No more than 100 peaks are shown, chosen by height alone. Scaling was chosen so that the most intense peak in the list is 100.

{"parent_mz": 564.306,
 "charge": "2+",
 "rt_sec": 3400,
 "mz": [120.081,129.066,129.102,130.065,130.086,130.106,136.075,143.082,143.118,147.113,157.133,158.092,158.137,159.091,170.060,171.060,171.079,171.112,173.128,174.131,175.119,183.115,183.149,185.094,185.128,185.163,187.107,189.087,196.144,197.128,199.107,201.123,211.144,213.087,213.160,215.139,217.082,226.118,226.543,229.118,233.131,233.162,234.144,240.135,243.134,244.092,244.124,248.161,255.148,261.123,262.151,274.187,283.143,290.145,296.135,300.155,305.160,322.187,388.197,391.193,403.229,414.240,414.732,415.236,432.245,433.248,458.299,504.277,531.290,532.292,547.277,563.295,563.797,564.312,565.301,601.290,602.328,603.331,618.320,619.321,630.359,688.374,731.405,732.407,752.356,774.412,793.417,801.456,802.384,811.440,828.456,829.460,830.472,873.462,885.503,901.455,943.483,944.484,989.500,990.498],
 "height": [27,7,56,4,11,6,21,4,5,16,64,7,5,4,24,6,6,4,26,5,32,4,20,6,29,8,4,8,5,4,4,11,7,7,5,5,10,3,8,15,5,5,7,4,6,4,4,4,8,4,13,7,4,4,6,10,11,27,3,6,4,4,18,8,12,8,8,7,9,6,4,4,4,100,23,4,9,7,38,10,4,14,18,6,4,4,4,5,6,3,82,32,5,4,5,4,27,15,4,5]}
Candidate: ALDPINLESR
Assignment confidence: very strong, 99%
Mods: none
Elemental formula: C48H82N14O17
Theoretical neutral mass: 1126.5982 Da
Cleavages seen: 8 of 9
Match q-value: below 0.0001
Taxon: Fervidobacterium pennivorans
Termini: one end was not made by the enzyme
What each peak is: 157.133 a2, 158.092 y1-NH3, 158.137 a2 13C, 175.119 y1, 185.128 b2, 262.151 y2, 300.155 b3, 391.193 y3, 414.732 y7^2, 415.236 y7^2 13C, 504.277 y4, 601.290 y5-NH3, 618.320 y5, 619.321 y5 13C, 731.405 y6, 732.407 y6 13C, 828.456 y7, 829.460 y7 13C, 943.483 y8, 944.484 y8 13C

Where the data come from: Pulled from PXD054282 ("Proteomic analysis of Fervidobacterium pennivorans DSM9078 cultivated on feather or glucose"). Sample: Fervidobacterium pennivorans DSM 9078. Sample details: strain: DSM 9078; genome: CP003260. The protease here was trypsin. Which instrument? Orbitrap Exploris 480.